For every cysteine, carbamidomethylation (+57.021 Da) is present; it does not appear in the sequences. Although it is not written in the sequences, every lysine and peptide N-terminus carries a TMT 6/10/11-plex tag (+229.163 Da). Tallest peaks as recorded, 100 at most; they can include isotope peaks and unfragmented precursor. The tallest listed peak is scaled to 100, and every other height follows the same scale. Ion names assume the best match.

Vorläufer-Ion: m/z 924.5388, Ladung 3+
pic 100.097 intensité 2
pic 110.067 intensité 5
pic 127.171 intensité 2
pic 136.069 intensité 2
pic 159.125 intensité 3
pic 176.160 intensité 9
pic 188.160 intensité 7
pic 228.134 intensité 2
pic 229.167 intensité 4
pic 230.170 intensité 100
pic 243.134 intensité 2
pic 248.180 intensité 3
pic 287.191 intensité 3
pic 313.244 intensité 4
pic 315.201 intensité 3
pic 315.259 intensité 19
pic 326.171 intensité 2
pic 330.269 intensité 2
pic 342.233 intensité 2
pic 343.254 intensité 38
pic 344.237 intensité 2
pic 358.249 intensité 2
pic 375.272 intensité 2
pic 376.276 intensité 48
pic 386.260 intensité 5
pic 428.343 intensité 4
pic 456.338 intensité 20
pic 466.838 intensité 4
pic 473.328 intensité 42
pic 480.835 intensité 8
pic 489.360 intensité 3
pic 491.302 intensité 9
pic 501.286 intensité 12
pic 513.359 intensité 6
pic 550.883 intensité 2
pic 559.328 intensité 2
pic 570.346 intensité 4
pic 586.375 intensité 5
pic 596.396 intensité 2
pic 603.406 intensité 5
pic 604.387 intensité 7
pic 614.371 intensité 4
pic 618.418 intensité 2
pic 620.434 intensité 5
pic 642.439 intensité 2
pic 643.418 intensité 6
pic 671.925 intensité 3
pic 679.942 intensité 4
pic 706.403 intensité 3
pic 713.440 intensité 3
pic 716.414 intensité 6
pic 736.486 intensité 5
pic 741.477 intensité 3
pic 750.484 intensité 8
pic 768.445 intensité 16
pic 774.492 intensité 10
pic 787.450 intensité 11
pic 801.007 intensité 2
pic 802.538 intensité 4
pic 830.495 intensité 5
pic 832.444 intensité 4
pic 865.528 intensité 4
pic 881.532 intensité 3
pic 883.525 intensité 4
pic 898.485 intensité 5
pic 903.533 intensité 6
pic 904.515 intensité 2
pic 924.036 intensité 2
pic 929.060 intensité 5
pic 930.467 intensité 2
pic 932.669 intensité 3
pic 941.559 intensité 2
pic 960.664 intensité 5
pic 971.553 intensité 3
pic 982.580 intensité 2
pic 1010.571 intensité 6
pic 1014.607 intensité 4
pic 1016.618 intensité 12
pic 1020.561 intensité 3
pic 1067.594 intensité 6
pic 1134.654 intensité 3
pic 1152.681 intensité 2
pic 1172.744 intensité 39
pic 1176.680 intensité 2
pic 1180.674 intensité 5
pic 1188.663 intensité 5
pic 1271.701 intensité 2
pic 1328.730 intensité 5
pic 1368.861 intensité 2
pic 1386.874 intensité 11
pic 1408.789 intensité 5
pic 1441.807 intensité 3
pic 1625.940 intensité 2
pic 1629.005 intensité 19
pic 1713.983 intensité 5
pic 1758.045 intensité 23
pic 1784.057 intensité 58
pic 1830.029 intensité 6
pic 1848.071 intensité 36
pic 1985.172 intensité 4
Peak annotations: {"376.276": "y(1)", "473.328": "y(2)", "716.414": "y(4)", "787.450": "y(5)", "343.254": "b(1)", "456.338": "b(2)", "603.406": "b(3)", "960.664": "b(4)", "480.835": "b(4)(2+)", "1172.744": "b(6)", "643.418": "b(7)(2+)", "1386.874": "b(8)", "750.484": "b(9)(2+)", "1629.005": "b(10)", "1758.045": "b(11)", "929.060": "b(12)(2+)", "1985.172": "b(13)", "570.346": "y(3)-NH3", "898.485": "y(6)-NH3", "1368.861": "b(8)-H2O", "741.477": "b(9)-H2O(2+)", "315.259": "a(1)", "428.343": "a(2)", "932.669": "a(4)", "228.134": "internal-VQ", "243.134": "internal-LE", "326.171": "internal-PDL", "618.418": "internal-IFK", "230.170": "whole tag"}
Putative peptide: LIFKPDLTLEEVQAENPK, 0.90
Theoretical neutral mass: 2770.6089 Da | Explained intensity: 54% | Source protein: Beta-1,4-galactosyltransferase 4 (B4GALT4, O60513) | Location: 90-107 | Neutral mass: 2770.595 Da

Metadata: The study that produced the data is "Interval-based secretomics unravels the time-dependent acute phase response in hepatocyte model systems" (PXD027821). The material is from Homo sapiens. Experimental condition: material: secretome (cell culture supernatant). Digestion enzyme: trypsin. The experiment used Q Exactive as its mass spectrometer.